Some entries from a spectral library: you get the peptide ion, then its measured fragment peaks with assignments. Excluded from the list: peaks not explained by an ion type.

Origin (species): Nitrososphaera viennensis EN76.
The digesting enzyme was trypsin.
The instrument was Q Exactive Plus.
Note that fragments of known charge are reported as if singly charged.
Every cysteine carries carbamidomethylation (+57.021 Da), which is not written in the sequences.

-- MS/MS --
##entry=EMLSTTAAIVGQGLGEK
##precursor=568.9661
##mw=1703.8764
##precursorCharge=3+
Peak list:
[129.10, 122][y1-18] [147.11, 105][y1] [173.09, 58][internal-TA] [186.09, 37][internal-GQ] [201.12, 43][internal-LS] [233.09, 86][a2] [243.11, 21][internal-GQG] [261.09, 43][b2]
[333.18, 186][y3] [356.16, 22][b3-18] [503.28, 265][y5] [614.31, 21][y6-17] [631.34, 49][y6] [688.36, 999][y7] [716.33, 22][b7-18] [787.44, 556][y8]
[805.38, 71][b8] [900.51, 84][y9] [971.55, 33][y10]
ID confidence: 99%

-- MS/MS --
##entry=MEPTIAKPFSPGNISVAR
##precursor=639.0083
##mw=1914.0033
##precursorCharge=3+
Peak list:
[171.11, 134][internal-VA] [181.10, 105][internal-PT-18] [199.11, 230][internal-PT] [200.14, 148][internal-AK] [217.13, 15][internal-PF-28] [233.10, 375][a2] [245.13, 34][internal-PF] [261.09, 192][b2]
[294.18, 124][internal-PTI-18] [312.19, 130][internal-PTI] [332.16, 22][internal-PFS] [383.23, 146][internal-PTIA] [407.23, 126][y8^2] [432.26, 184][y4] [460.26, 23][internal-KPFS] [511.32, 62][internal-PTIAK]
[545.34, 77][y5] [572.81, 28][y11^2] [636.86, 67][y12^2] [659.38, 96][y6] [716.40, 102][y7] [728.92, 40][y14^2] [779.44, 60][y15^2] [813.46, 289][y8]
[900.49, 82][y9] [1047.56, 28][y10] [1144.61, 999][y11] [1343.75, 23][y13] [1654.92, 127][y16]
ID confidence: 99%